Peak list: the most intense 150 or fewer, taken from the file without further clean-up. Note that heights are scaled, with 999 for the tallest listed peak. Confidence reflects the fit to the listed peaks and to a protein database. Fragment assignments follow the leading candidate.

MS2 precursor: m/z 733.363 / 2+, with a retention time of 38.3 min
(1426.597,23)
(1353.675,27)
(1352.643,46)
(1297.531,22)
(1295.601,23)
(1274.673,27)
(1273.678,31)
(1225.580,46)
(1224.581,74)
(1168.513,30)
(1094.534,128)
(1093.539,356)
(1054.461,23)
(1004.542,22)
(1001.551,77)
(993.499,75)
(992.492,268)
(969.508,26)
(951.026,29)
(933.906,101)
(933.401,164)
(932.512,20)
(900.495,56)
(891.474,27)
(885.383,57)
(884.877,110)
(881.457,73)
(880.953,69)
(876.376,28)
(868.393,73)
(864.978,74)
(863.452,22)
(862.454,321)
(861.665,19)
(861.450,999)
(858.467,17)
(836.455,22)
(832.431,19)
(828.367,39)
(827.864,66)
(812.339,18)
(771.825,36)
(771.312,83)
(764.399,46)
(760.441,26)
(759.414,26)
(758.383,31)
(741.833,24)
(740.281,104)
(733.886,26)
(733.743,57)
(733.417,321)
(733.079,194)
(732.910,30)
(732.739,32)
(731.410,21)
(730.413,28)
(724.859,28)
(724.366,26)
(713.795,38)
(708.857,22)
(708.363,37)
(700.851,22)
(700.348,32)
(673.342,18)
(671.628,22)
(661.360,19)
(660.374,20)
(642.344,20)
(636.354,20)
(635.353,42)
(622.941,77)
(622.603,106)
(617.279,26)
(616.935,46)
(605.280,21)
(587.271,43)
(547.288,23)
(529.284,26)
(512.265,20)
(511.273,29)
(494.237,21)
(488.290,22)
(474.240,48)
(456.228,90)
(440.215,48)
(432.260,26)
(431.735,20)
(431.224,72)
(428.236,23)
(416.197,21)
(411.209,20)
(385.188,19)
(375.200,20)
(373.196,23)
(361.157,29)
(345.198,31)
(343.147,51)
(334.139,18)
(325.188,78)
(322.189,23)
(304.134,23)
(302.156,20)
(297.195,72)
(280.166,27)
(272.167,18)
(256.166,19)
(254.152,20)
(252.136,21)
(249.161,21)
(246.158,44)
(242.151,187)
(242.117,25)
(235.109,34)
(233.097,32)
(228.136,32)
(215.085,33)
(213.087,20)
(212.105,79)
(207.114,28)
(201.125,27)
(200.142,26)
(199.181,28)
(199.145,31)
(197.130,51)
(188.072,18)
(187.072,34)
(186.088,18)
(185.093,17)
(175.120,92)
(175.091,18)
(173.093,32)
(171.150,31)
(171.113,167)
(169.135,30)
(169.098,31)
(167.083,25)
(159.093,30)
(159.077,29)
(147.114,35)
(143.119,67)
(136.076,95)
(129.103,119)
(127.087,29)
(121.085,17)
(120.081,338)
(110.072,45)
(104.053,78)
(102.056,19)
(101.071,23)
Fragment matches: 102.056: immonium E, 104.053: immonium M, 120.081: immonium F, 121.085: immonium F 13C, 143.119: a2, 171.113: b2, 175.120: y1, 215.085: int. MT-H2O, 233.097: int. MT, 242.151: b3, 246.158: y2, 304.134: int. AMT, 345.198: a4, 361.157: int. GAMT, 373.196: b4, 375.200: y3, 431.224: y7²⁺, 456.228: b5-H2O, 474.240: b5, 488.290: y4, 587.271: b6-H2O, 605.280: b6, 635.353: y5, 636.354: y5 13C, 724.366: prec-H2O²⁺, 724.859: prec-NH3²⁺, 764.399: y6, 861.450: y7, 862.454: y7 13C, 863.452: y7 13C2, 992.492: y8, 993.499: y8 13C, 1093.539: y9, 1094.534: y9 13C, 1224.581: y10, 1225.580: y10 13C, 1352.643: y12
Best match: LGAMTMPEFLEAR (prob. 0.99)
Monoisotopic mass: 1464.7105 Da

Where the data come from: The origin of the sample is Desulfofundulus sp. TPOSR. Sample conditions: strain: TPOSR (DSM 110707); genome: GCF_011393055.1; material: cells; treatment: lactate (20 mM) as electron donor; time: mid-exponential phase. Peptides were produced with trypsin as the protease. For these measurements the instrument was Orbitrap Exploris 480 and fragmentation was done by HCD.